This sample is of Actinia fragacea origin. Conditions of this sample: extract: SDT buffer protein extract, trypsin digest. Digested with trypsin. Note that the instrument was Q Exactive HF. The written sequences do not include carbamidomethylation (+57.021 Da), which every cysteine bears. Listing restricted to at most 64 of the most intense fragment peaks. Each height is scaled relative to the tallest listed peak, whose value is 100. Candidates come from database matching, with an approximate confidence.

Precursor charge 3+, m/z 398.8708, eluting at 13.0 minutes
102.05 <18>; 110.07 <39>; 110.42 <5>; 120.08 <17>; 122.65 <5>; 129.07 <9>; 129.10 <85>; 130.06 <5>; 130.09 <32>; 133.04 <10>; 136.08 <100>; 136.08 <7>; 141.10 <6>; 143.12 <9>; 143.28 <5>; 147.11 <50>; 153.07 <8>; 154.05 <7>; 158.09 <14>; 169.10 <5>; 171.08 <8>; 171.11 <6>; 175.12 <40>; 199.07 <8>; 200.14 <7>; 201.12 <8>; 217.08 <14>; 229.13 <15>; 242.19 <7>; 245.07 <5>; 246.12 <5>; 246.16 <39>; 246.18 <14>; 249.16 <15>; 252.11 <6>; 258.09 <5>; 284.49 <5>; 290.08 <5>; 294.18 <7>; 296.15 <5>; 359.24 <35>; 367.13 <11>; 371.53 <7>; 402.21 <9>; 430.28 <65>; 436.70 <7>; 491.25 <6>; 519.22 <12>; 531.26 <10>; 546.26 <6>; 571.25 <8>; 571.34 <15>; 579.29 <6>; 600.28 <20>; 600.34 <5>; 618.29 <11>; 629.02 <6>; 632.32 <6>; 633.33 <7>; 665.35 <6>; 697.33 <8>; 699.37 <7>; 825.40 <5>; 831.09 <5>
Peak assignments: y1 +R = 175.12, y2 +A = 246.16, y3 +I = 359.24, y4 +A = 430.28, b2 +KL = 242.19, b3 +C = 402.21, b4 +E = 531.26, b5 +S = 618.29, y1-NH3 = 158.09, y2-NH3 = 229.13, b5-H2O = 600.28, immonium E = 102.05, immonium C(cam) = 133.04
Rank 1: KLCESM[Oxidation]AIAR 0.99
Modifications: oxidation on M6 | Elemental formula: C48H87N15O16S2 | Calculated monoisotopic mass: 1193.5897 Da | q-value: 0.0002 | Protein: Uncharacterized protein LOC116290139 (LOC116290139, A0A6P8H980) | Protein positions: 288-297 | Precursor neutral mass: 1193.591 Da | Stretches of unproven order: K1-L2